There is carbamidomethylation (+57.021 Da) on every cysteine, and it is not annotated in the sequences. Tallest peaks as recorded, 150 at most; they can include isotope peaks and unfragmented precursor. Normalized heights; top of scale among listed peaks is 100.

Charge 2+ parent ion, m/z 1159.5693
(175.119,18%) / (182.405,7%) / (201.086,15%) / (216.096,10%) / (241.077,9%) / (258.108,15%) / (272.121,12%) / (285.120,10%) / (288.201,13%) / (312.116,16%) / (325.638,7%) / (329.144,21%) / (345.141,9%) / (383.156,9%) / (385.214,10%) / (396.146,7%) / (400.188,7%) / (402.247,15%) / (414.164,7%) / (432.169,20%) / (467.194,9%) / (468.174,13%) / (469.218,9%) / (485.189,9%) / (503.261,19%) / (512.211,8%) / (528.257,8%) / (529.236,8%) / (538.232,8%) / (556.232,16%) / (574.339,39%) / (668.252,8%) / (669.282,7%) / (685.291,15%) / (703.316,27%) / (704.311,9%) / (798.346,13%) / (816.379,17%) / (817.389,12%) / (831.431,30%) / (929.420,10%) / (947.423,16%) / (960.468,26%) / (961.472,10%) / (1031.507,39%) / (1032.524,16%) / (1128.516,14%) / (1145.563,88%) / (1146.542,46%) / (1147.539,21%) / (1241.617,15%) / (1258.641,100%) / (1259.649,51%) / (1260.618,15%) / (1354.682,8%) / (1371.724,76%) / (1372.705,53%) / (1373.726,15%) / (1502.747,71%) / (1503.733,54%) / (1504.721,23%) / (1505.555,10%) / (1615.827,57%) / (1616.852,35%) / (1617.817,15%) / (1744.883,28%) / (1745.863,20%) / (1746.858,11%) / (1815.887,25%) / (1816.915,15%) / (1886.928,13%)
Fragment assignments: y1 175.119; y2 288.201; y3 402.247; y5 574.339; y7 831.431; y8 960.468; y9 1031.507; y10 1145.563; y11 1258.641; y12 1371.724; y13 1502.747; y14 1615.827; y15 1744.883; y16 1815.887; y17 1886.928; b4 432.169; b8 816.379; b9 947.423; y3-NH3 385.214; y10-NH3 1128.516; y11-NH3 1241.617; y12-NH3 1354.682; b3-H2O 285.120; b4-H2O 414.164; b5-H2O 485.189; b6-H2O 556.232; b7-H2O 685.291; b8-H2O 798.346; b9-H2O 929.420; int(EA) 201.086; int(SQ) 216.096; int(QE) 258.108; int(QEA) 329.144; int(SQE) 345.141; b8 M+1 817.389; y8 M+1 961.472; y11 M+1 1259.649
Sequences that fit: {"SSQEAAELMLLNAEQEATNLR": "99%"}
Formula: C95H160N28O37S | Explained intensity: 63% | Cleavages seen: 15 of 20 | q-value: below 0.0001 | Organism: Streptococcus pneumoniae | Measured neutral mass: 2317.124 Da

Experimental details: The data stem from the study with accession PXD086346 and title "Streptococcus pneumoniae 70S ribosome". Sample: Streptococcus pneumoniae TIGR4. The proteins had been digested by trypsin. Source instrument: Q Exactive HF.